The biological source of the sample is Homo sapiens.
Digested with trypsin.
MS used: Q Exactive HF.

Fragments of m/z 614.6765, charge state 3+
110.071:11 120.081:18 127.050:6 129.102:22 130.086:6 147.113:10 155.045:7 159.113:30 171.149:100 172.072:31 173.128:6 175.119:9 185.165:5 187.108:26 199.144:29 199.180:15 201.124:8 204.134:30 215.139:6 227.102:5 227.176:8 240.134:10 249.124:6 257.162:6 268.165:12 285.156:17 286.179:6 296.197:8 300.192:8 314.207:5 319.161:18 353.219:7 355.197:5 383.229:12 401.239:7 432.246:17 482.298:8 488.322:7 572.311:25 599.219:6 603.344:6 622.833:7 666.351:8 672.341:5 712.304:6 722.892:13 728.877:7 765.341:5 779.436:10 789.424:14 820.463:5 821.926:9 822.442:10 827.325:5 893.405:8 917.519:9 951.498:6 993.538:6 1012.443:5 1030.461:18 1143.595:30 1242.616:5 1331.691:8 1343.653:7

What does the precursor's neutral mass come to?
That works out to 1841.008 Da: (m/z − 1.00728) × 3.

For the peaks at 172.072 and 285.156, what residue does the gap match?
The residue matching the gap of 113.084 is leucine or isoleucine (L/I), residue mass 113.084.

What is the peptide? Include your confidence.
GNIIISTPEKWDILSR (prob. 0.99)

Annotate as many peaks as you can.
175.119 → y1
488.322 → y4
603.344 → y5
789.424 → y6
917.519 → y7
572.311 → y9^2
622.833 → y10^2
1331.691 → y11
666.351 → y11^2
722.892 → y12^2
779.436 → y13^2
172.072 → b2
285.156 → b3
155.045 → b2-17
257.162 → a3
296.197 → internal IIS-18
314.207 → internal IIS
355.197 → internal PEK

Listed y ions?
y1, y4, y5, y6, y7, y9, y10, y11, y12 and y13.

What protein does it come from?
U5 small nuclear ribonucleoprotein 200 kDa helicase (SNRNP200, O75643), residues 1422 to 1437.